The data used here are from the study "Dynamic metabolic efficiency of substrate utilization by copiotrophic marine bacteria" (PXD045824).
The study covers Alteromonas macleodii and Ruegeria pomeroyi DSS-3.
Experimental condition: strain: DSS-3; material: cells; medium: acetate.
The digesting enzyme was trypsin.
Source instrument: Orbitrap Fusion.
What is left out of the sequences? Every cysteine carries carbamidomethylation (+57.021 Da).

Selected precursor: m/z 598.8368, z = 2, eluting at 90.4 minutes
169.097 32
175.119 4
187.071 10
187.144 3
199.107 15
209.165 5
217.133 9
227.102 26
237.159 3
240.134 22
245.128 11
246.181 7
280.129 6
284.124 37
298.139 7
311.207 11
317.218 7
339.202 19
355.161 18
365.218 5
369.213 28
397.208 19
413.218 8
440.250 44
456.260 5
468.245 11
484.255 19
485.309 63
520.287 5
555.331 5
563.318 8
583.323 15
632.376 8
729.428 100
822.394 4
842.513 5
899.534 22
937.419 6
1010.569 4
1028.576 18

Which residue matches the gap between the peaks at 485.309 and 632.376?
The step is 147.067; phenylalanine (F) has residue mass 147.068 and matches it.

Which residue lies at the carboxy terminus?
Lysine, K.

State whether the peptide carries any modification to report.
No, nothing to report.

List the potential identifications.
APEGLPFPAAVK (99%)

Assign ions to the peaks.
169.097 b2, 187.071 int EG, 199.107 int PE-CO, 217.133 int PF-CO, 227.102 int PE, 240.134 int PAA, 245.128 int PF, 246.181 y2, 280.129 b3-H2O, 284.124 int PEG, 298.139 b3, 317.218 y3, 339.202 int PAAV, 355.161 b4, 365.218 y7(2+), 397.208 int PEGL, 413.218 int PFPA, 440.250 a5, 468.245 b5, 484.255 int PFPAA, 485.309 y5, 563.318 y11(2+), 583.323 int PFPAAV, 632.376 y6, 729.428 y7, 842.513 y8, 899.534 y9, 1010.569 y10-H2O, 1028.576 y10

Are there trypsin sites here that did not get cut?
No.

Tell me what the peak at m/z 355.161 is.
m/z 355.161 is b4: the first 4 residues (APEG), charge 1+.

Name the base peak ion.
Identity of m/z 729.428: y7 - the last 7 residues (PFPAAVK), charge 1+.